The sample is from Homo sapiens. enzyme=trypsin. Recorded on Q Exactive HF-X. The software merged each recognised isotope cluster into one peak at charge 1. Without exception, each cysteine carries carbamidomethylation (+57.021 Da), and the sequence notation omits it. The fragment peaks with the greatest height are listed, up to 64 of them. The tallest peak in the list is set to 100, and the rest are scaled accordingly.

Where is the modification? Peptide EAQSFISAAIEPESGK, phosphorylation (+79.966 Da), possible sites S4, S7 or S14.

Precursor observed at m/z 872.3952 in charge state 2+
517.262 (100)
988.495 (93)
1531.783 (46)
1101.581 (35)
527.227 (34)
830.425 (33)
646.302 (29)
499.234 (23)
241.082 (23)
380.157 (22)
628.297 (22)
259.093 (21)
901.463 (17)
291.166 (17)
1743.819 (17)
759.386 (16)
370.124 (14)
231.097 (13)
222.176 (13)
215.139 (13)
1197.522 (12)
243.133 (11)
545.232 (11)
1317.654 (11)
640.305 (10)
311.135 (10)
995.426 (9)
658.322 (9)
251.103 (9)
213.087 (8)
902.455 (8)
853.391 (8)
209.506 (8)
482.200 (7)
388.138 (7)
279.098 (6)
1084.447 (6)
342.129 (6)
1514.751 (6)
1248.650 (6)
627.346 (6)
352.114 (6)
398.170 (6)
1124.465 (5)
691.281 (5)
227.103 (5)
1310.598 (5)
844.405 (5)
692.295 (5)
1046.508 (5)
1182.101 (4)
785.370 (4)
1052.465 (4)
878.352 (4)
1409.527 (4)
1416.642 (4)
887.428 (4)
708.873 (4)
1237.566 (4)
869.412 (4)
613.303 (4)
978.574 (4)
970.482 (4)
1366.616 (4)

The signal assigned to y(10) at 988.495, y(11) at 1101.581 and y(12) at 1248.650 is compatible with S4 and not with S7. S4, not S14, is consistent with y(5) at 517.262, y(10) at 988.495 and y(11) at 1101.581. The site is S4: EAQS[Phospho]FISAAIEPESGK.

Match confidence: 99%
Fragment ions: 291.166 -> y(3) | 517.262 -> y(5) | 646.302 -> y(6) | 759.386 -> y(7) | 830.425 -> y(8) | 901.463 -> y(9) | 988.495 -> y(10) | 1101.581 -> y(11) | 1248.650 -> y(12) | 628.297 -> y(6)-18 | 970.482 -> y(10)-18 | 311.135 -> b(3)-18 | 398.170 -> b(4)-98 | 545.232 -> b(5)-98 | 658.322 -> b(6)-98 | 887.428 -> b(9)-98 | 215.139 -> internal IE-28 | 227.103 -> internal EP | 243.133 -> internal IE